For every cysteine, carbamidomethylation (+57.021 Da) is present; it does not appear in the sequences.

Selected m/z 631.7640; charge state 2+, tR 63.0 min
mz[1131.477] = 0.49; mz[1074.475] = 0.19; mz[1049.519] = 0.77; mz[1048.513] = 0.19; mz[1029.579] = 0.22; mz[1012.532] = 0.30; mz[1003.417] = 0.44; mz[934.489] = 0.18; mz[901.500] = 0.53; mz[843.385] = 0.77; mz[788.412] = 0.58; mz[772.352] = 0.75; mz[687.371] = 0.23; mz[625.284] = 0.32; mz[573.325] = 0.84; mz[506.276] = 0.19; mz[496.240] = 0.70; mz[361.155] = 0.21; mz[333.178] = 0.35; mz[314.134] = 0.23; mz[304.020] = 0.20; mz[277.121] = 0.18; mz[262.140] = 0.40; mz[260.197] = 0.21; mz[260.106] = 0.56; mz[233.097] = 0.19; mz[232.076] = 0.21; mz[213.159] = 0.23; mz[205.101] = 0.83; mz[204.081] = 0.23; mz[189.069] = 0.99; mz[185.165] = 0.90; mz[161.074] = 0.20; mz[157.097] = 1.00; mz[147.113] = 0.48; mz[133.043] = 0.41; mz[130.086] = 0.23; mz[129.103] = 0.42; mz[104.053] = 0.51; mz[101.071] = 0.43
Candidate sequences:
#1 MGACAFEYADK, probability 0.99
Calculated mass: 1261.5107 Da
Precursor mass error: +2.1 ppm
Explained intensity: 50%
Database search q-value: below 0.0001
Species: Helicobacter cinaedi
Precursor neutral mass: 1261.513 Da
Order not shown by the fragments: none
Fragment assignments: imm. M at 104.053, y1-H2O at 129.103, y1-NH3 at 130.086, imm. C(cam) at 133.043, y1 at 147.113, a2 at 161.074, b2 at 189.069, int. AC-CO at 204.081, int. AC at 232.076, b3 at 260.106, y2 at 262.140, int. FE at 277.121, y3 at 333.178, y4 at 496.240, y5 at 625.284, y6 at 772.352, y7 at 843.385, y8 at 1003.417, y10 at 1131.477
Likely also present: TMQLTNPSEIK (2+, m/z 631.33): b2 at 233.097, y2 at 260.197, b3 at 361.155, y5 at 573.325, y6 at 687.371, y7 at 788.412, y8 at 901.500

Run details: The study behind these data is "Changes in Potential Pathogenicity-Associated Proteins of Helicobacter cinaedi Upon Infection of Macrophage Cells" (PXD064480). In terms of species, the sample is from Helicobacter cinaedi CCUG 18818 = ATCC BAA-847. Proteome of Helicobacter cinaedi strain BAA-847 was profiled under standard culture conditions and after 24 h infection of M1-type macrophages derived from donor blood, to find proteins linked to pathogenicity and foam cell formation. Sample details: strain: ATCC BAA-847. The protein sample was treated with trypsin for digestion. The data come from Q Exactive HF.